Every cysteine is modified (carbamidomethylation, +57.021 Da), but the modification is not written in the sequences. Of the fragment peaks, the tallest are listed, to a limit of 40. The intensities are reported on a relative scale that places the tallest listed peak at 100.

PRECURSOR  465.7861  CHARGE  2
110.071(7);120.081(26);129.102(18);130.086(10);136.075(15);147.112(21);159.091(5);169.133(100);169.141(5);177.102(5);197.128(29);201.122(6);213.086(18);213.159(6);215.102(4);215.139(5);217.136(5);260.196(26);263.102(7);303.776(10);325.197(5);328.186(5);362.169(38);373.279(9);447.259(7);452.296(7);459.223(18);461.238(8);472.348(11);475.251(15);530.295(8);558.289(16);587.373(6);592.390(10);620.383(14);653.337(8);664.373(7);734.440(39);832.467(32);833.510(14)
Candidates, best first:
1. PVFDVILK [0.99]
Monoisotopic mass: 929.5586 Da; Matched intensity: 72%; Bonds covered: 7 of 7; Precursor neutral mass: 929.558 Da
Ions assigned:
120.081	F immonium
129.102	y(1)-H2O
130.086	y(1)-NH3
147.112	y(1)
169.133	a(2)
197.128	b(2)
213.159	int VI
215.102	int DV
260.196	y(2)
263.102	int FD
328.186	int DVI
362.169	int VFD
373.279	y(3)
459.223	b(4)
461.238	int VFDV
472.348	y(4)
475.251	int FDVI
530.295	a(5)
558.289	b(5)
587.373	y(5)
734.440	y(6)
833.510	y(7)

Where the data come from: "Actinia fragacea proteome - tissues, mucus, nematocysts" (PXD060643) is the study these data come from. Sample species: Actinia fragacea. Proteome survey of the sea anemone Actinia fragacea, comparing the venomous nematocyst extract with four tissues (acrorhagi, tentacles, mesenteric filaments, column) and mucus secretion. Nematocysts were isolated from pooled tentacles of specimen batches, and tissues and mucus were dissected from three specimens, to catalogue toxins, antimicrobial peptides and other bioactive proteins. The sample: extract: SDT buffer protein extract, trypsin digest. The enzyme used for digestion was trypsin. Instrument: Q Exactive HF, HCD.